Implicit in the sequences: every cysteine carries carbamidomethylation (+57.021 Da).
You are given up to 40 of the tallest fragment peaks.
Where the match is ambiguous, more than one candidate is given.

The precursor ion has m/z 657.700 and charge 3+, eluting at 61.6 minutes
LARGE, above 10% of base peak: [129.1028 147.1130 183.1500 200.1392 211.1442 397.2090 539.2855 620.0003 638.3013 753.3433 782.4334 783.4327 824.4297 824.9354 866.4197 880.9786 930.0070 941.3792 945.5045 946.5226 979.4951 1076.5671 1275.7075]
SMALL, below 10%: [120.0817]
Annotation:
ion	m/z
y1 +K	147.1130
y6	753.3433
y7 +I	866.4197
y8 +L	979.4951
y9 +P	1076.5671
y11 +AK	1275.7075
y15^2	824.4297
y16^2 +L	880.9786
y17^3 +P	620.0003
b2 +LP	211.1442
y1-18	129.1028
a2	183.1500
internal-AK	200.1392
internal-PLGE	397.2090
immonium F	120.0817
y15^2+i	824.9354
Interpretation: LPLGESVAKPLIDNFTEK
Match probability: 0.90
Chemical formula: C90H147N21O28
Matched intensity: 84%
Source protein: Probable phosphoketolase (BAB2_0836, Q2YK44)
Species: Brucella abortus
Neutral mass: 1970.078 Da
Order taken from the database: G4-V7, A8-K9, D13-E17

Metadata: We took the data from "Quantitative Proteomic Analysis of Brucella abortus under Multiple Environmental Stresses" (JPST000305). The sample analysed here came from Brucella abortus. Recorded for this sample: strain: 104-M; material: cells. Proteins were cut into peptides with trypsin. The spectra were recorded on Q Exactive.